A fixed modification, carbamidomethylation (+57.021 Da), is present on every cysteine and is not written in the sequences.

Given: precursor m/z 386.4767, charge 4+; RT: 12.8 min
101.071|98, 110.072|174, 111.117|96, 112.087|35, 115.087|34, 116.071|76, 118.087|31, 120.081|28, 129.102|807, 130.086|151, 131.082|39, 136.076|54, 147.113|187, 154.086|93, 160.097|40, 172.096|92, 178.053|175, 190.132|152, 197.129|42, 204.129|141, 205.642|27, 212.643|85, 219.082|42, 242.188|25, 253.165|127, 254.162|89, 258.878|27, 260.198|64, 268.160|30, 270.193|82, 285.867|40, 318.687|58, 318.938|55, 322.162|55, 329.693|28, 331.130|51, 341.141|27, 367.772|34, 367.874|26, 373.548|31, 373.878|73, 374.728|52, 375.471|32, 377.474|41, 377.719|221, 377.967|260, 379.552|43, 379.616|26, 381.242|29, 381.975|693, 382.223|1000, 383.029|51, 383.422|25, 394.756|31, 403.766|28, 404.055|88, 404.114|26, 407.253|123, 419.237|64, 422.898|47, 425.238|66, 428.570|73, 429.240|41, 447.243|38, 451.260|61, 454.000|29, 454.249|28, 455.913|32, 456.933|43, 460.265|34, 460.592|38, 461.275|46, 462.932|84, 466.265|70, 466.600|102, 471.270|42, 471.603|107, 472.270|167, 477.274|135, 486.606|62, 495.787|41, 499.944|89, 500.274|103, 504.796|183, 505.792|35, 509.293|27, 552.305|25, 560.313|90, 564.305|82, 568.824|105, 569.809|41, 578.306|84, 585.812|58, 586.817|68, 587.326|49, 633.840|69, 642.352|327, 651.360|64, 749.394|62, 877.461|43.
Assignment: IRHQSDRYVKIK (99%)
PTMs: none
Molecular formula: C68H115N23O18
Precursor error: -0.9 ppm
Matched intensity: 56%
Bonds covered: 10 of 11
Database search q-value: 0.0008
Source protein: Large ribosomal subunit protein eL32 (RPL32, P62910)
Protein positions: 21-32
Protein's organism: Homo sapiens
Observed mass: 1541.878 Da
Order not shown by the fragments: Y8-V9
Marked peaks: 147.113 (y1), 260.198 (y2), 403.766 (y6(2+)), 461.275 (y7(2+)), 504.796 (y8(2+)), 568.824 (y9(2+)), 379.552 (y9(3+)), 425.238 (y10(3+)), 477.274 (y11(3+)), 270.193 (b2), 407.253 (b3), 204.129 (b3(2+)), 268.160 (b4(2+)), 447.243 (b7(2+)), 578.306 (b9(2+)), 642.352 (b10(2+)), 428.570 (b10(3+)), 466.265 (b11(3+)), 129.102 (y1-H2O), 130.086 (y1-NH3), 242.188 (y2-H2O), 495.787 (y8-H2O(2+)), 560.313 (y9-NH3(2+)), 253.165 (b2-NH3), 633.840 (b10-NH3(2+)), 381.975 (precursor-H2O(4+)), 382.223 (precursor-NH3(4+)), 101.071 (imm(Q)), 110.072 (imm(H)), 112.087 (imm(R-NH3)), 136.076 (imm(Y)), 466.600 (b11(3+)+i)

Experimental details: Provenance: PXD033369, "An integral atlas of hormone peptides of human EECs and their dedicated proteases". Sample organism: Homo sapiens. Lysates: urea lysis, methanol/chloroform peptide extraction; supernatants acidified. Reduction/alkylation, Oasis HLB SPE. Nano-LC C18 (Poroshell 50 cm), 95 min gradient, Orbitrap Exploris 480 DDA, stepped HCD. The sample: genotype: CPE knockout. Which protease was used? None; the peptides were measured undigested. Tandem mass spectra were obtained on Orbitrap Exploris 480.